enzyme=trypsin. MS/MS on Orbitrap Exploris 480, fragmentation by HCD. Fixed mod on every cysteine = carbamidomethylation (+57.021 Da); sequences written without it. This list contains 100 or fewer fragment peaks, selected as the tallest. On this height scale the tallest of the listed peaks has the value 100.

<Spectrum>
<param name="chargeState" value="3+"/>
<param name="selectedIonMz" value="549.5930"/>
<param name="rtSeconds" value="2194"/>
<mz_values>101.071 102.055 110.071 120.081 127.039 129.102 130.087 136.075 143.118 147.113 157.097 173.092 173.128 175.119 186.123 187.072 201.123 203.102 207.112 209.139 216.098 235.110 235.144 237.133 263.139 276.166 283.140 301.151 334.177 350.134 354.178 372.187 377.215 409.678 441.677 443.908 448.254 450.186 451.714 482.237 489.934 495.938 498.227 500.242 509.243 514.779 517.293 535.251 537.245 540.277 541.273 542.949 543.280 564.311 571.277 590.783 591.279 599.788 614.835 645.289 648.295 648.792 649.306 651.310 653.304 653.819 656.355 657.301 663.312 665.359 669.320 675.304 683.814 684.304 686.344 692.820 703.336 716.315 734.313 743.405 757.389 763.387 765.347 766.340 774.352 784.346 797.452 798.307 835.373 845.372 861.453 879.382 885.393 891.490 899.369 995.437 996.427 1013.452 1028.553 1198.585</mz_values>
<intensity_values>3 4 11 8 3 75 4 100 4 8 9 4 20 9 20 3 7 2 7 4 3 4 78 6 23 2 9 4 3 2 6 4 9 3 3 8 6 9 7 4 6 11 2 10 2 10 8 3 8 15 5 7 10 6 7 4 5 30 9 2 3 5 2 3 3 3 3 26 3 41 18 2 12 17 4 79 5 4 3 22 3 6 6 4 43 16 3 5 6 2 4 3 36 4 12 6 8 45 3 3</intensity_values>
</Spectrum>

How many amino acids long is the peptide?
The peptide has 14 residues.

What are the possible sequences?
VYADGKQTDEYTTR
Chance of being right: 0.99

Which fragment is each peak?
immonium Y: 136.075
y12++: 692.820
a2+: 235.144
y8+: 1013.452
y13++: 774.352
y7+: 885.393
y10++: 599.788
y11++: 657.301
b2+: 263.139
int GK: 186.123
y5+: 669.320
y12-NH3++: 684.304
y6+: 784.346
y4+: 540.277
y12-H2O++: 683.814
y1+: 175.119
y3+: 377.215
y8-NH3+: 996.427
y9++: 571.277
y8-H2O+: 995.437
y13-H2O++: 765.347
y10-NH3++: 591.279
y11-NH3++: 648.792
immonium E: 102.055
int DGK: 301.151
y10-H2O++: 590.783
int ADGK: 372.187
y6-H2O+: 766.340
immonium Q: 101.071
int AD: 187.072
y11-H2O++: 648.295
b3+: 334.177
y5-H2O+: 651.310
int TT: 203.102
y2+: 276.166
y8-H2O++: 498.227
int YAD: 350.134

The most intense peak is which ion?
Peak at m/z 136.075, assigned immonium Y: the immonium ion of tyrosine.